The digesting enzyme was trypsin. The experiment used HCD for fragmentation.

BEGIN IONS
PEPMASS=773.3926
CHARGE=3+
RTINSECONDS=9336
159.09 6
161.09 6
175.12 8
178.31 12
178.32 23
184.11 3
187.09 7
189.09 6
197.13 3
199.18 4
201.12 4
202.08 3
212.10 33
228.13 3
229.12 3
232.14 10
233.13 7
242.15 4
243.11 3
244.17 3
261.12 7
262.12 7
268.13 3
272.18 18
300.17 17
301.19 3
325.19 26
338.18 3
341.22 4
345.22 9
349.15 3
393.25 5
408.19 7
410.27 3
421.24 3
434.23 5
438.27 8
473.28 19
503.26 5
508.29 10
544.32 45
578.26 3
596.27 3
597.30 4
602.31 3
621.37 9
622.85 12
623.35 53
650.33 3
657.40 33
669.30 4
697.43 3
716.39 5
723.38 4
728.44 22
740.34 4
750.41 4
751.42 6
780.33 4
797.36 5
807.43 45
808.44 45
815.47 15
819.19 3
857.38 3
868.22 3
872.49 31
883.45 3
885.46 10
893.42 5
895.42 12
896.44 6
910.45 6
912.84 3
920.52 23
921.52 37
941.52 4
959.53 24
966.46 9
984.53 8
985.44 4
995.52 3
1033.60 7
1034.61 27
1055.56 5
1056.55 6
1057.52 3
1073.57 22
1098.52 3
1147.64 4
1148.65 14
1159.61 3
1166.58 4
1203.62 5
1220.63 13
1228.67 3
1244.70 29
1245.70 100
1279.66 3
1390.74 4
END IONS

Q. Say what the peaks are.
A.
- y1 +R, 175.12
- y2 +G, 232.14
- y3 +L, 345.22
- y4 +Q, 473.28
- y5 +A, 544.32
- y6 +L, 657.40
- y7 +A, 728.44
- y8 +S, 815.47
- y9 +G, 872.49
- y10 +S, 959.53
- y11 +N, 1073.57
- y12 +F, 1220.63
- y14 +GL, 1390.74
- b2 +TS, 189.09
- b5 +PYF, 596.27
- b7 +FN, 857.38
- b9 +AG, 985.44
- b10 +L, 1098.52
- y10-H2O, 941.52
- y11-H2O, 1055.56
- y11-NH3, 1056.55
- y12-NH3, 1203.62
- y12-NH3^2+, 602.31
- b3-H2O, 268.13
- b5-H2O, 578.26
- a2, 161.09
- int. AGL, 242.15
- int. NAG, 243.11
- int. FNS, 349.15
- int. PYF, 408.19
- int. PYFFN, 669.30
- int. PYFFNA, 740.34

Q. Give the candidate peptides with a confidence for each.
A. TSPYFFNAGLFNSGSALAQLGR - confident
Likely interfering peptide: LWPNLLGEIGIYR (2+, m/z 772.44): b2 300.17, y2 338.18, y4 508.29, y5 621.37, y6 750.41, y7 807.43, y8 920.52, y9 1033.60, y10 1147.64, y11 1244.70